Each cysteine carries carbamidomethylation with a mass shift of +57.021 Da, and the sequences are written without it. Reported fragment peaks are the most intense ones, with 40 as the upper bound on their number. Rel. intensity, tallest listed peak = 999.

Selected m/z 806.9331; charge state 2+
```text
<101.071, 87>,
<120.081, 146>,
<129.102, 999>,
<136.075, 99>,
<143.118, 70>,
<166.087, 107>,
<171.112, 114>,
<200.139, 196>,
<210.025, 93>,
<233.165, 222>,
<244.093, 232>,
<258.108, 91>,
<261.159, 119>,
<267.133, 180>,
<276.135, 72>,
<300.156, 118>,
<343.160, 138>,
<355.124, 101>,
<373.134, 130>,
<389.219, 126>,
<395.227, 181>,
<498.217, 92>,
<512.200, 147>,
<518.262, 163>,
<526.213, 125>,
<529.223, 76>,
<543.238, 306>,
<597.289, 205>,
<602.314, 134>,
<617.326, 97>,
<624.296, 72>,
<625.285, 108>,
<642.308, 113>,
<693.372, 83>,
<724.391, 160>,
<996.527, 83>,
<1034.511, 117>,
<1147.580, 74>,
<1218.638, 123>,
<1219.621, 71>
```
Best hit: IFQEVKSSDIAKTF (prob. 99%)
Calculated monoisotopic mass: 1611.8508 Da
Mass error: +0.5 ppm
Bond coverage: 9 of 13
From protein: Plastin-3 (PLS3, P13797)
Protein positions: 80-93
Residues whose order the peaks leave open: I1-F2, K6-D9
Annotation: a2 at 233.17 | y3 at 395.23 | y2 at 267.13 | b4 at 518.26 | b13^2+ at 724.39 | immonium F at 120.08 | b3 at 389.22 | b11 at 1218.64 | b2 at 261.16 | int DIA at 300.16 | b9 at 1034.51 | y1 at 166.09 | b5 at 617.33 | immonium Q at 101.07 | y9 at 996.53 | b10 at 1147.58

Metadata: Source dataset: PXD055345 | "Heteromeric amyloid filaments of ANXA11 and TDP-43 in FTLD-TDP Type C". The analysed material came from Homo sapiens. The sample: material: prefrontal cortex, sarkosyl-insoluble filament extract; clinical group: FTLD-TDP type C; extract: sarkosyl-insoluble, chymotrypsin digest; fraction: 1. Enzymatic digestion was performed using chymotrypsin. Instrument: Q Exactive Plus (fragmentation by HCD).